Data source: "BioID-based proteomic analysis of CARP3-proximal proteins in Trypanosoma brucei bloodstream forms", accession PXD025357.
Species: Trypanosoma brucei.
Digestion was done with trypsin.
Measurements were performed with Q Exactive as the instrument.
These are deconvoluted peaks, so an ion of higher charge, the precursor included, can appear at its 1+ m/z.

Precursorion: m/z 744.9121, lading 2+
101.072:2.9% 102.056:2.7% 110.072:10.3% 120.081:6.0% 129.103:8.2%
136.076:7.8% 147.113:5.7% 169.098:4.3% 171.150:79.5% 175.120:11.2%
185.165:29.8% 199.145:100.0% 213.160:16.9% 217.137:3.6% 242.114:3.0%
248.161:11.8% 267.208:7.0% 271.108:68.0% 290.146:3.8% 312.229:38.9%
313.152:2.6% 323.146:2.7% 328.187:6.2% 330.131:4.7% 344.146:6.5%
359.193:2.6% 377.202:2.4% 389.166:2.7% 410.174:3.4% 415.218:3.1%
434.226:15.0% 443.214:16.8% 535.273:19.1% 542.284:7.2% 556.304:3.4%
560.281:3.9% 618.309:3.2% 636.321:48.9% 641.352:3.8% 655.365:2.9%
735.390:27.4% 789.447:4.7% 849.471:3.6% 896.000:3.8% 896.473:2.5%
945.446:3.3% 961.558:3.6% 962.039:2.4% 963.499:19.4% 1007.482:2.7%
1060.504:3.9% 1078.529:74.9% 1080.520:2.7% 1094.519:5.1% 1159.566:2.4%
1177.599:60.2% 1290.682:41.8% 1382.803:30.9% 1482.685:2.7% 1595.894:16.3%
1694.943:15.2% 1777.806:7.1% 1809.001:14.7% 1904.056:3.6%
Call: VVIVDDLVTTGETK (prob. 0.99)
PTMs: none
Calculated mass: 1487.8083 Da
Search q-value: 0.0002
Source protein: Orotidine 5'-phosphate decarboxylase (Tb05.6E7.750, Q57U85)
Order taken from the database: none
Annotated peaks: 147.113 = y1, 248.161 = y2, 377.202 = y3, 434.226 = y4, 535.273 = y5, 636.321 = y6, 735.390 = y7, 963.499 = y9, 1078.529 = y10, 1177.599 = y11, 1290.682 = y12, 199.145 = b2, 312.229 = b3, 641.352 = b6, 129.103 = y1-H2O, 359.193 = y3-H2O, 618.309 = y6-H2O, 171.150 = a2, 185.165 = int VI-CO, 213.160 = int VI, 328.187 = int IVD, 330.131 = int VDD, 344.146 = int DDL, 389.166 = int TTGE, 443.214 = int IVDD, 102.056 = E immonium